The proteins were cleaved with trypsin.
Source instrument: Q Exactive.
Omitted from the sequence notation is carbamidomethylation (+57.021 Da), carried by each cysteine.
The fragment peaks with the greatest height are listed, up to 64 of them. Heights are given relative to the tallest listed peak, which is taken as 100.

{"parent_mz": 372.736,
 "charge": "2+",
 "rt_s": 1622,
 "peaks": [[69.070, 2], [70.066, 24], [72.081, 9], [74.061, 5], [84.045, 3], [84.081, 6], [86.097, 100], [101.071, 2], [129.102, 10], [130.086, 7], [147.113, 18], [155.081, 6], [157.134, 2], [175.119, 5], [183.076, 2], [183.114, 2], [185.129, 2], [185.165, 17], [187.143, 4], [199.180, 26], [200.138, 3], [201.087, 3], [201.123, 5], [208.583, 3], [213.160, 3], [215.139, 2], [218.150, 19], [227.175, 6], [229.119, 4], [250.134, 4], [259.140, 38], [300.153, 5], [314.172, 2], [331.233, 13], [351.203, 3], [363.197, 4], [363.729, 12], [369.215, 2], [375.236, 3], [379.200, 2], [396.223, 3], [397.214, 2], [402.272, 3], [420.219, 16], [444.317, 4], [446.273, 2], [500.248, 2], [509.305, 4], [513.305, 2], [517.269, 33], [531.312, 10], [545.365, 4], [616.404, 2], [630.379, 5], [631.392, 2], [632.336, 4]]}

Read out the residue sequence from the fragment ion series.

With a charge of 2+, the precursor at m/z 372.736 amounts to 743.457 Da as a neutral molecule.

With water plus a proton (19.018) as the starting point, the y ladder from the C-terminus reads:
y1 147.113: +128.095 = K
y2 218.150: +71.037 = A
y3 331.233: +113.083 = L/I
y4 444.317: +113.084 = L/I
y5 545.365: +101.048 = T
y6 616.404: +71.039 = A
Final y -> MH+: 128.06 = Q

Peptide match QATLLAK; calc. mass 743.454 Da. The steps do not tell L from I, so the letters chosen there are not shown by the ladders.

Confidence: very high, 99%
Matched peaks: 147.113 y1, 218.150 y2, 331.233 y3, 444.317 y4, 545.365 y5, 616.404 y6, 129.102 y1-H2O, 130.086 y1-NH3, 200.138 y2-H2O, 201.123 y2-NH3, 183.076 b2-NH3, 396.223 b4-H2O, 509.305 b5-H2O, 101.071 a1, 363.729 parent-H2O++, 157.134 internal-LA-CO, 185.129 internal-LA, 187.143 internal-TL-CO, 199.180 internal-LL-CO, 215.139 internal-TL, 227.175 internal-LL, 74.061 Imm-T, 84.045 Imm-Q-NH3, 84.081 Imm-K-NH3, 86.097 Imm-L/I